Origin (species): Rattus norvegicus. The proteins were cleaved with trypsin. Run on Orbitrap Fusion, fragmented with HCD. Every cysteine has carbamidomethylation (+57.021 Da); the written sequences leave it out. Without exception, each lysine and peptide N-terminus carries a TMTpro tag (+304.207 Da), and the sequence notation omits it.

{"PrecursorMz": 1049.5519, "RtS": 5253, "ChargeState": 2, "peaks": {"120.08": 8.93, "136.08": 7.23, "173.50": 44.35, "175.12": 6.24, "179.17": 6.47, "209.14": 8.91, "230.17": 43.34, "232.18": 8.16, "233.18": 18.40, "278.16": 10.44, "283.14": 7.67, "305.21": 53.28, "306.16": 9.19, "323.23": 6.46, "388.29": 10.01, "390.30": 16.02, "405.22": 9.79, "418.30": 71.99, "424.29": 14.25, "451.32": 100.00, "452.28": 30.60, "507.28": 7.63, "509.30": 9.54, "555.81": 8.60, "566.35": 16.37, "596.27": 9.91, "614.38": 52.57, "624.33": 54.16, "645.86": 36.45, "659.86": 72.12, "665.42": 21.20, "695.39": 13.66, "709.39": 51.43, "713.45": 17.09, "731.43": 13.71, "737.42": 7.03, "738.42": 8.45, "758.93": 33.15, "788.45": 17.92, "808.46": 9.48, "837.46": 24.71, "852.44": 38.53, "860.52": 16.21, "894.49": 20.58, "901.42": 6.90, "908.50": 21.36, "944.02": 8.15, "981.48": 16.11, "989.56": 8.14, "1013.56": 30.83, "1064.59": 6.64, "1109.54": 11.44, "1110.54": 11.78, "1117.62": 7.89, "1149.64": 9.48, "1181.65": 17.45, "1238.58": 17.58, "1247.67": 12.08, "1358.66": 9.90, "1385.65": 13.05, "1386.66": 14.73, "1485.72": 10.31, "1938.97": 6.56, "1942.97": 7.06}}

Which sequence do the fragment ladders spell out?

The 2+ precursor ion, m/z 1049.5519, has neutral mass 2097.089 Da.

The y series is read from the C-terminus and starts from water plus a proton (19.018):
y1 451.32: +432.30 = K(+304.21)
y2 614.38: +163.06 = Y
y3 713.45: +99.07 = V
y4 860.52: +147.07 = F
y5 989.56: +129.04 = E
y6 1117.62: +128.06 = Q
Remaining mass between the last y ion and MH+: 980.48 = unidentified residues

With a proton (1.007) as the starting point, the b ladder from the N-terminus reads:
b1 452.28: +451.27 = F with the terminal +304.21
b2 509.30: +57.02 = G
b3 624.33: +115.03 = D
b4 737.42: +113.09 = L/I
b5 852.44: +115.02 = D
b6 981.48: +129.04 = E
b7 1109.54: +128.06 = Q
b8 1238.58: +129.04 = E
b9 1385.65: +147.07 = F
How far from the last b ion to MH+ minus water? 694.44 = unidentified residues

Answer: the peptide is FGDLDEQEFVYK, with calculated mass 2097.092 Da. The mass differences alone cannot distinguish L from I.

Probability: 0.99
Peak identities:
120.08  F immonium
136.08  Y immonium
305.21  cleaved tag
424.29  a1+
451.32  y1+
452.28  b1+
509.30  b2+
614.38  y2+
624.33  b3+
713.45  y3+
737.42  b4+
852.44  b5+
860.52  y4+
981.48  b6+
989.56  y5+
1109.54  b7+
1110.54  b7+ 13C
1117.62  y6+
1238.58  b8+
1385.65  b9+
1386.66  b9+ 13C